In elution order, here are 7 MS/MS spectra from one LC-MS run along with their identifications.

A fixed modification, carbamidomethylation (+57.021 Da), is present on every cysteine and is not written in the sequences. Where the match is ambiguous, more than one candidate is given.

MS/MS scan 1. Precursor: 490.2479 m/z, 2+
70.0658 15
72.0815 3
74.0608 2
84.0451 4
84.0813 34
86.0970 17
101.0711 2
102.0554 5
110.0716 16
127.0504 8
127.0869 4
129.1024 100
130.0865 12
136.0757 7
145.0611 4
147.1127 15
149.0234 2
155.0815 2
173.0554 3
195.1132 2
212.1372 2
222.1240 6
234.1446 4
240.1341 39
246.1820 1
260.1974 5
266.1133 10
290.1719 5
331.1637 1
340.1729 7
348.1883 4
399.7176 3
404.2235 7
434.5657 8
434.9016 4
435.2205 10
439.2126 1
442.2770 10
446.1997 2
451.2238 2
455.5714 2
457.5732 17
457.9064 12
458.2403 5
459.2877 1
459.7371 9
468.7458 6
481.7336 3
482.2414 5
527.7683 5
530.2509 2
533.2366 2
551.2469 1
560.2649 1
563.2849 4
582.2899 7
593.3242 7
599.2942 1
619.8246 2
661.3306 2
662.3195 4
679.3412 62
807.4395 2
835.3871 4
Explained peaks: 147.11 y1, 234.14 y2, 348.19 y3, 435.22 y4, 582.29 y5, 679.34 y6, 340.17 y6^2+, 807.44 y7, 404.22 y7^2+, 173.06 b1, 129.10 y1-H2O, 130.09 y1-NH3, 331.16 y3-NH3, 661.33 y6-H2O, 662.32 y6-NH3, 145.06 a1, 481.73 prec-NH3^2+, 533.24 PFSNS internal, 70.07 immonium P, 84.05 immonium E-H2O, 84.08 immonium K-NH3, 102.06 immonium E
Hits: {"[Carbamyl]-EKPFSNSK": "99%"}
Modifications: carbamylation on the N-terminus
Molecular formula: C42H66N12O15
Residues whose order the peaks leave open: none

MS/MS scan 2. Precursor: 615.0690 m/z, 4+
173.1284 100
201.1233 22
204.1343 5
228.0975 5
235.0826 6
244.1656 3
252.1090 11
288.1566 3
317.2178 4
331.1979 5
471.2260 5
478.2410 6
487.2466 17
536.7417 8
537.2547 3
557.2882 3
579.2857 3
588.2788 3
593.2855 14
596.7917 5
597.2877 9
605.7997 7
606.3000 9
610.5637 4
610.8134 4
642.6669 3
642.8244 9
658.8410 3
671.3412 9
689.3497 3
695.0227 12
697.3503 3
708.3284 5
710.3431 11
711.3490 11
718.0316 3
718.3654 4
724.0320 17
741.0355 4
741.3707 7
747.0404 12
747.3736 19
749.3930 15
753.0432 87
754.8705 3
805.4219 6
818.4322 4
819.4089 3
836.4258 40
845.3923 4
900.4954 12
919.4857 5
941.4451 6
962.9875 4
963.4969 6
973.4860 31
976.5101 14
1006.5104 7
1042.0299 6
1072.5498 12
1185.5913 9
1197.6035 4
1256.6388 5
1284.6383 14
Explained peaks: 749.39 y6, 836.43 y7, 973.49 y8, 487.25 y8^2+, 1072.55 y9, 658.84 y11^2+, 805.42 y13^2+, 919.49 y15^2+, 962.99 y16^2+, 1006.51 y17^2+, 671.34 y17^3+, 1042.03 y18^2+, 695.02 y18^3+, 724.03 y19^3+, 753.04 y20^3+, 1185.59 y21^2+, 201.12 b2, 288.16 b3, 478.24 y8-H2O^2+, 718.37 y12-H2O^2+, 173.13 a2, 610.56 prec-H2O^4+, 610.81 prec-H2O^4+ isotope, 963.50 y16^2+ isotope
Hits: {"SLSSASSLDRHMLVHSGERPYK": "90%"}
Modifications: none
Molecular formula: C104H169N33O34S
Residues whose order the peaks leave open: L8-D9, R10-H11, M12-L13, G17-K22

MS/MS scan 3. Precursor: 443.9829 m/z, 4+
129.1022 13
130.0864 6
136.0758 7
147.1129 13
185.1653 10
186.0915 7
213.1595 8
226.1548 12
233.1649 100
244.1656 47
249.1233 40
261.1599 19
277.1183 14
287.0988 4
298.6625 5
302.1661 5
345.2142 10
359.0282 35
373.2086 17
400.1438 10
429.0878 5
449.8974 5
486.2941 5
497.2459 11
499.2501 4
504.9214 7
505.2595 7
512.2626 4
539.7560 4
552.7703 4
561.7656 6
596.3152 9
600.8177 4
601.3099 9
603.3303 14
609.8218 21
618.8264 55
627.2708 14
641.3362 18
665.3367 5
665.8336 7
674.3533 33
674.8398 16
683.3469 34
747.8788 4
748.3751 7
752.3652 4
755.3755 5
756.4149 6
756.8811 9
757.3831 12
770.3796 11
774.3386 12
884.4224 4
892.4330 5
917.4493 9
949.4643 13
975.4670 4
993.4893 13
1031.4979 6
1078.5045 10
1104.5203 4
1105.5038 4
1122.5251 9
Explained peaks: 147.11 y1, 244.17 y2, 345.21 y3, 596.32 y5, 298.66 y5^2+, 618.83 y11^2+, 683.35 y12^2+, 756.88 y13^2+, 504.92 y13^3+, 261.16 b2, 129.10 y1-H2O, 130.09 y1-NH3, 226.15 y2-H2O, 609.82 y11-H2O^2+, 674.84 y12-NH3^2+, 747.88 y13-H2O^2+, 748.38 y13-NH3^2+, 233.16 a2, 249.12 FE-CO internal, 277.12 FE internal, 505.26 y13^3+ isotope, 757.38 y13^2+ isotope
Hits: {"FLFEGQRIADNHTPK": "99%"}
Modifications: none
Molecular formula: C80H121N23O23
Residues whose order the peaks leave open: F1-L2, G5-D10, N11-H12

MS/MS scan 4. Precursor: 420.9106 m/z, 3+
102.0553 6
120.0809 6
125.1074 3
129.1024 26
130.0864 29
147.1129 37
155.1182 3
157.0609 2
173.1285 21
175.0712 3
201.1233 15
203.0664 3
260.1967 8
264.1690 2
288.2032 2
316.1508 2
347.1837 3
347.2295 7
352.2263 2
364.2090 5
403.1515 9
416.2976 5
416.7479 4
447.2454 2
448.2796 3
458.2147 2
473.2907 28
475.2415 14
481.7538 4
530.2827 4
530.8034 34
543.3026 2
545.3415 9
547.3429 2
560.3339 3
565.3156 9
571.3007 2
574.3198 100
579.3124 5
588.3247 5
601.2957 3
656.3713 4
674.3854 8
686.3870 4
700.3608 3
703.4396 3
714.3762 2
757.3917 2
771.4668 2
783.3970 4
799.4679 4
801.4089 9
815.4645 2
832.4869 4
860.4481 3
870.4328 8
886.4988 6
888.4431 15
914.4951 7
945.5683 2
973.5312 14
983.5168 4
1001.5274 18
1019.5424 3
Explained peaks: 147.11 y1, 260.20 y2, 347.23 y3, 448.28 y4, 547.34 y5, 703.44 y6, 352.23 y6^2+, 832.49 y7, 416.75 y7^2+, 945.57 y8, 473.29 y8^2+, 530.80 y9^2+, 574.32 y10^2+, 201.12 b2, 316.15 b3, 714.38 b6, 914.50 b8, 1001.53 b9, 129.10 y1-H2O, 130.09 y1-NH3, 815.46 y7-NH3, 565.32 y10-H2O^2+, 983.52 b9-H2O, 173.13 a2, 686.39 a6, 886.50 a8, 973.53 a9, 175.07 SD-CO internal, 203.07 SD internal, 102.06 immonium E
Hits: {"LSDLERVTSLK": "99%"}
Modifications: none
Molecular formula: C54H97N15O19
Residues whose order the peaks leave open: none

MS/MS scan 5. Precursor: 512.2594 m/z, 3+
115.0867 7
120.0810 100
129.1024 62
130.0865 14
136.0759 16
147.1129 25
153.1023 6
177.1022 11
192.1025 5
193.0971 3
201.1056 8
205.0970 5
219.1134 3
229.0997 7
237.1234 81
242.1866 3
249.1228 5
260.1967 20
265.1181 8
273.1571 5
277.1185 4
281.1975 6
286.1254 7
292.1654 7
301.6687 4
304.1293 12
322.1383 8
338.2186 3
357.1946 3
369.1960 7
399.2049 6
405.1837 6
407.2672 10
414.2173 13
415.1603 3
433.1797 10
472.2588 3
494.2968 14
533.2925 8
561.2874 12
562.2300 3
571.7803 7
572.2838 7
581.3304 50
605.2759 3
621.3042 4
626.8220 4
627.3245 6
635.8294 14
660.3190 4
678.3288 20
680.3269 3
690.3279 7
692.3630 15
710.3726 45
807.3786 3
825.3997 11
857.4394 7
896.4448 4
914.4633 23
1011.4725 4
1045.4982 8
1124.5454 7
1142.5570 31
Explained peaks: 147.11 y1, 260.20 y2, 407.27 y3, 494.30 y4, 581.33 y5, 710.37 y6, 857.44 y7, 914.46 y8, 1045.50 y9, 1142.56 y10, 571.78 y10^2+, 635.83 y11^2+, 265.12 b2, 621.30 b5, 678.33 b6, 825.40 b7, 129.10 y1-H2O, 130.09 y1-NH3, 242.19 y2-H2O, 692.36 y6-H2O, 896.44 y8-H2O, 1124.55 y10-H2O, 626.82 y11-H2O^2+, 472.26 b4-H2O, 660.32 b6-H2O, 807.38 b7-H2O, 237.12 a2, 177.10 GF-CO internal, 201.11 PM-CO internal, 205.10 GF internal, 229.10 PM internal, 249.12 FE-CO internal, 277.12 FE internal, 292.17 YK internal, 304.13 SSF-H2O internal, 322.14 SSF internal, 357.19 KPM internal, 414.22 KPMG internal, 562.23 PMGFE internal, 120.08 immonium F, 136.08 immonium Y, 572.28 y10^2+ isotope
Hits: {"TYKPMGFESSFLK": "99%"}
Modifications: none
Molecular formula: C72H107N15O20S
Residues whose order the peaks leave open: T1-Y2

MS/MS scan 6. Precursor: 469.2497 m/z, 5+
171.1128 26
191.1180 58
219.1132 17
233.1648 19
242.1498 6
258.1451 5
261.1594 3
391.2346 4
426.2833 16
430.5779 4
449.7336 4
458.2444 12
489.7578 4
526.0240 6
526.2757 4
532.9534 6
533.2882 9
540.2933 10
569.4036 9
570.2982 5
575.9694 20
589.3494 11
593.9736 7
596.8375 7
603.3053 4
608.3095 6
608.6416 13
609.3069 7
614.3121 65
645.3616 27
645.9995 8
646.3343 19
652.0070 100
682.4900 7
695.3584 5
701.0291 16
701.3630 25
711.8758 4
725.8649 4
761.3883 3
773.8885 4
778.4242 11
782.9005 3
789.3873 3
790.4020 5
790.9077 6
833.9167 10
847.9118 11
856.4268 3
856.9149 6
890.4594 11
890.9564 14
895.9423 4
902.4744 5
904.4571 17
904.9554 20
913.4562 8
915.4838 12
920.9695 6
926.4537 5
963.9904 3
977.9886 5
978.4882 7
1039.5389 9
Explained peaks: 391.23 y3, 778.42 y7, 915.48 y8, 458.24 y8^2+, 532.95 y13^3+, 575.97 y14^3+, 920.97 y15^2+, 614.31 y15^3+, 652.01 y16^3+, 701.03 y17^3+, 171.11 b2, 242.15 b3, 782.90 b13^2+, 761.39 y7-NH3, 449.73 y8-NH3^2+, 191.12 AF-CO internal, 219.11 AF internal, 233.16 FL-CO internal, 261.16 FL internal, 533.29 y13^3+ isotope, 701.36 y17^3+ isotope
Hits: {"GLAFLDELRQFHHSRGSPFK": "99%"}
Modifications: none
Molecular formula: C107H160N32O28
Residues whose order the peaks leave open: G1-L2, L8-H12, S14-S17, P18-K20

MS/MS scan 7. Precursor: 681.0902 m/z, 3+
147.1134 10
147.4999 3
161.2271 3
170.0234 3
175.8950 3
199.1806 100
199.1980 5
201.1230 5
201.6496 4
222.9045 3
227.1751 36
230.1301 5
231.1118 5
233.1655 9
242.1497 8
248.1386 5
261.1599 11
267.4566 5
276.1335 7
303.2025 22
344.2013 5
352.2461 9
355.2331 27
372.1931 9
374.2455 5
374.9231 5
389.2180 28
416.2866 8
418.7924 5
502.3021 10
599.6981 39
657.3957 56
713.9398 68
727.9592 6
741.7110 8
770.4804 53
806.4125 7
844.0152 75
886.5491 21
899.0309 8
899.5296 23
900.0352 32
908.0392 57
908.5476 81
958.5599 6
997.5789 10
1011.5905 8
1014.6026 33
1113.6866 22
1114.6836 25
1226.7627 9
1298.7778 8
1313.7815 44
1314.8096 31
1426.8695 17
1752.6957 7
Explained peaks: 147.11 y1, 303.20 y3, 416.29 y4, 886.55 y8, 1014.60 y9, 1226.76 y11, 1313.78 y12, 657.40 y12^2+, 1426.87 y13, 713.94 y13^2+, 770.48 y14^2+, 844.02 y15^2+, 908.04 y16^2+, 227.18 b2, 355.23 b3, 502.30 b4, 997.58 y9-NH3, 899.03 y16-H2O^2+, 899.53 y16-NH3^2+, 199.18 a2, 201.12 IS internal, 233.17 FL-CO internal, 242.15 IQ internal, 248.14 QF-CO internal, 261.16 FL internal, 276.13 QF internal, 374.25 FLI internal, 389.22 IQF internal, 900.04 y16-NH3^2+ isotope, 908.55 y16^2+ isotope
Hits: {"LIQFLISLVQSNRILGVK": "99%"}
Modifications: none
Molecular formula: C95H165N25O24
Residues whose order the peaks leave open: L8-V9, S11-I14, G16-V17

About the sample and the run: Species sampled: Homo sapiens. The study identifies SUMO-2 target proteins whose SUMOylation changes under replication stress in human cells. U2OS cells expressing His10-SUMO-2 were treated with hydroxyurea for 0, 2 or 24 hours, with parental U2OS cells as purification control, in five biological replicates; a site-specific approach mapped SUMO-2 acceptor lysines. Experimental condition: strain: U2OS; treatment: untreated; time: 0 h; extract: His10-SUMO-2 conjugate purification (denaturing). The enzyme used for digestion was trypsin. Fragmentation type: HCD.